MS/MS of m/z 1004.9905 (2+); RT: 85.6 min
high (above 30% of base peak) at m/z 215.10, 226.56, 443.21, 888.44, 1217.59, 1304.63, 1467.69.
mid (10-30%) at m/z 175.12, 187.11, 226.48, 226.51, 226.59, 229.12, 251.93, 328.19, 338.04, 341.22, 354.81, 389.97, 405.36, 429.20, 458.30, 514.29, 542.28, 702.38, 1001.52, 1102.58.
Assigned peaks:
mz,ion
1467.69,y13
443.21,b4
1304.63,y12
1217.59,y11
888.44,y8
215.10,b2
429.20,int LADE
1102.58,y10
175.12,y1
187.11,a2
458.30,y4
229.12,int DI
542.28,b5
1001.52,y9
702.38,y6
328.19,b3
ID: VDIDVYSDTLADEDALVR (0.99)
Mods: none; Formula: C86H137N21O34; Precursor error: +1.4 ppm; Matched intensity: 68%; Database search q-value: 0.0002; Residues the ladder does not order: V1-D2, A11-D12, E13-D14, A15-V17

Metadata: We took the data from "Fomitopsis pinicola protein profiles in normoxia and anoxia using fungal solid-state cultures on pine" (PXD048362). The sample was sourced from Fomitopsis pinicola. Digestion was done with trypsin. The spectra were recorded on Orbitrap Exploris 480.